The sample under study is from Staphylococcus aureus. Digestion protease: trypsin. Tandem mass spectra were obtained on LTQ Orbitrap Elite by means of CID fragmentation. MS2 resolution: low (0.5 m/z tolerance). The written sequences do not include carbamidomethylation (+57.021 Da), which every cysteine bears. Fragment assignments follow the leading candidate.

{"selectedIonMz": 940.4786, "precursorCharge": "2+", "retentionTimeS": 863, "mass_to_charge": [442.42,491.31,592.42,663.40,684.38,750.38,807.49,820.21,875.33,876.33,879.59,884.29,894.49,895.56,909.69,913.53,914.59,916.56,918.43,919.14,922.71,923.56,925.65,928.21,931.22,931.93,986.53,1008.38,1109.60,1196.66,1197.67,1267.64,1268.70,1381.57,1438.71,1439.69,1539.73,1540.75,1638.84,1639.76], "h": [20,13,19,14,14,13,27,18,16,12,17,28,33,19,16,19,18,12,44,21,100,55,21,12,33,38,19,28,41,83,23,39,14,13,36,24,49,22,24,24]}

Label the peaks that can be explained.
  491.31 y(4)
  592.42 y(5)
  663.40 y(6)
  750.38 y(7)
  807.49 y(8)
  894.49 y(9)
  1109.60 y(11)
  1196.66 y(12)
  1267.64 y(13)
  1381.57 y(14)
  1438.71 y(15)
  1539.73 y(16)
  1638.84 y(17)
  820.21 y(17) 2+
  884.29 y(18) 2+
  442.42 b(4)
  684.38 b(7)
  986.53 b(10)
  931.93 prec-H2O 2+
  895.56 y(9) isotope
  1197.67 y(12) isotope
  1268.70 y(13) isotope
  1439.69 y(15) isotope
  1540.75 y(16) isotope
  1639.76 y(17) isotope

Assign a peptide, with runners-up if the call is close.
LKVTGNASTNSGSATTTNR
Match confidence: near certain, 99%
Next best: none

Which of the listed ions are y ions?
y4, y5, y6, y7, y8, y9, y11, y12, y13, y14, y15, y16, y17 and y18.